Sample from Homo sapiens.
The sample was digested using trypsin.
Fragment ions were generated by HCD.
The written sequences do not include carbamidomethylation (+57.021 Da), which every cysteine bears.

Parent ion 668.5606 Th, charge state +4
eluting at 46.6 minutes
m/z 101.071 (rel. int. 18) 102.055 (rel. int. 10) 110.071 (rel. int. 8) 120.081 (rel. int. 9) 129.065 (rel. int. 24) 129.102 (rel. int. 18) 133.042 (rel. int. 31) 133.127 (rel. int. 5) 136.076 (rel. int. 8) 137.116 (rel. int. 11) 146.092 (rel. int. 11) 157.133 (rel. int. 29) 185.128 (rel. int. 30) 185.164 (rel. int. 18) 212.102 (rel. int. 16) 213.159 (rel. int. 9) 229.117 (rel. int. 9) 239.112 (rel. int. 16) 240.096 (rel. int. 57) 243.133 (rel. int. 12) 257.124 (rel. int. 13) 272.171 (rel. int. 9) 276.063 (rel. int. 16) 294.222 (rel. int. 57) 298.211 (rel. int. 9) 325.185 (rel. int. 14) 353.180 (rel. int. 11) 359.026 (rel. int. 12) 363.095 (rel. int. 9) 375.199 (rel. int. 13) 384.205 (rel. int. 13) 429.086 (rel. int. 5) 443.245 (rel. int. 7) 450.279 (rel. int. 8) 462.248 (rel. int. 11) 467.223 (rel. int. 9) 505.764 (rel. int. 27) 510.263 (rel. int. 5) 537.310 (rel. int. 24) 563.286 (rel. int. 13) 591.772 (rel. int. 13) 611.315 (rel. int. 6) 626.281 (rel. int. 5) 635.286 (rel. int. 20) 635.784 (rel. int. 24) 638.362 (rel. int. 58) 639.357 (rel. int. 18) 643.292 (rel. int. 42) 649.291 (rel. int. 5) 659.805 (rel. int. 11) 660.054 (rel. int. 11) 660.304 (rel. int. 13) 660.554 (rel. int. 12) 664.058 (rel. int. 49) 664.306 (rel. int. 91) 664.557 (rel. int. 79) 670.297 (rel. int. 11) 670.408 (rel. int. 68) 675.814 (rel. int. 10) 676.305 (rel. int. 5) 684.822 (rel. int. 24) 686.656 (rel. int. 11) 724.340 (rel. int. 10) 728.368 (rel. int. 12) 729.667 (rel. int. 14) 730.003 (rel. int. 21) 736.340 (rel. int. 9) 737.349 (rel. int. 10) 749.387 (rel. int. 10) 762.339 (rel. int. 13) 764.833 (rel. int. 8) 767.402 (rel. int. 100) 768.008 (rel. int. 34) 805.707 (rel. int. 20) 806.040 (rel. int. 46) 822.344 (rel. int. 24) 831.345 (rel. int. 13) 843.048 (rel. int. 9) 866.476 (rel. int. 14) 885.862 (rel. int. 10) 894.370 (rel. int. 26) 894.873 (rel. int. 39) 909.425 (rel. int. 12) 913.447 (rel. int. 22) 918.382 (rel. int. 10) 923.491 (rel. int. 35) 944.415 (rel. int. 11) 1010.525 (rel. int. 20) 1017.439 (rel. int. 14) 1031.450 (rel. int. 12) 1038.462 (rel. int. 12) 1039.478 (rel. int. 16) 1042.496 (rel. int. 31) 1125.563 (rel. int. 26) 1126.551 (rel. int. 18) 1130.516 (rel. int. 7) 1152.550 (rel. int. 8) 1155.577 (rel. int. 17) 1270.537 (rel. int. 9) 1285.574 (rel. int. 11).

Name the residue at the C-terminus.
Lysine, i.e. K.

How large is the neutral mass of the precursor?
2670.213 Da = 4 × (m/z − 1.00728).

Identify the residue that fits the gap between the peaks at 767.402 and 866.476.
Measured gap 99.074 versus residue mass 99.068: a match to valine (V).

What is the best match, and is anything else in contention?
QQIDELRDSDSVCDSGVETSFRK
How sure: 0.99

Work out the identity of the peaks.
  767.402 y6
  664.306 parent-NH3^4
  664.557 parent-NH3^4 M+1
  638.362 y5
  240.096 b2-NH3
  664.058 parent-H2O^4
  806.040 y21^3 M+1
  643.292 y11^2
  894.873 y16^2
  923.491 y8
  768.008 y20^3
  133.042 imm(C(cam))
  505.764 y9^2
  894.370 b16-H2O^2
  1125.563 y10
  635.784 b11-NH3^2
  537.310 y4
  684.822 b12-H2O^2
  822.344 b14-H2O^2
  730.003 y19^3 M+1
  805.707 y21^3
  1010.525 y9
  635.286 b11-H2O^2
  129.102 y1-H2O
  101.071 a1
  239.112 b2-H2O
  276.063 internal CD
  729.667 y19^3
  866.476 y7
  1017.439 b18^2
  384.205 y6^2
  831.345 b14^2
  257.124 b2
  375.199 y6-H2O^2
  563.286 y10^2
  591.772 b10-H2O^2
  243.133 internal EL
  353.180 b3-NH3
  1285.574 y11
  462.248 y8^2
  686.656 y18^3
  944.415 b17-NH3^2
  102.055 imm(E)
  749.387 y6-H2O
  736.340 y13^2
  467.223 b4-H2O
  229.117 internal ID
  363.095 internal CDS
  1270.537 b11-NH3
  120.081 imm(F)
  764.833 b13-H2O^2
  450.279 y3

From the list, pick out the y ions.
y3, y4, y5, y6, y7, y8, y9, y10, y11, y13, y16, y18, y19, y20 and y21.

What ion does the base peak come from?
Assignment for m/z 767.402: y6, i.e. the last 6 residues (ETSFRK), charge 1+.